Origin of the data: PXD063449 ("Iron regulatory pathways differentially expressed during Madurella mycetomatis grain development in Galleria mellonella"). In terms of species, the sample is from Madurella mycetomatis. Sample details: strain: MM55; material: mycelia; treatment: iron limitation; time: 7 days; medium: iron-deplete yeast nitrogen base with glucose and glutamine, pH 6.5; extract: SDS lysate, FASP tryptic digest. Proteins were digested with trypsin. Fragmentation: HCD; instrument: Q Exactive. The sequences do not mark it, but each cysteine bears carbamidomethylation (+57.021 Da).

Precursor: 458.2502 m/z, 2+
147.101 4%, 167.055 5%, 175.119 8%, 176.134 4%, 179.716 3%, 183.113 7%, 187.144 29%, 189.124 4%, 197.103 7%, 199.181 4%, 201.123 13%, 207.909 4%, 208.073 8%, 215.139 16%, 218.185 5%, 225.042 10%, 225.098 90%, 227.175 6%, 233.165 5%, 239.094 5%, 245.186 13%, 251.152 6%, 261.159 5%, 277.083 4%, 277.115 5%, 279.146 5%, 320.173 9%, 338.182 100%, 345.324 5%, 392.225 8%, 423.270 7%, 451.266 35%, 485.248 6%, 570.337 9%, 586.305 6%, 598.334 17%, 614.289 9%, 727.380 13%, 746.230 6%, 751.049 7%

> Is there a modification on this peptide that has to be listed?
No.

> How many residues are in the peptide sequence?
Length: 8 residues.

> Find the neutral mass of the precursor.
914.486 Da, obtained as 2 × (m/z − 1.00728).

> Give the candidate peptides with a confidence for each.
  SHLLFEVA (0.95)

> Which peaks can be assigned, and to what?
y2+ 189.124, a2+ 197.103, int(LL-CO) 199.181, b2+ 225.098, int(LL) 227.175, int(LF-CO) 233.165, int(HL) 251.152, int(LF) 261.159, b3-H2O+ 320.173, b3+ 338.182, a4+ 423.270, b4+ 451.266, a5+ 570.337, b5+ 598.334, b6+ 727.380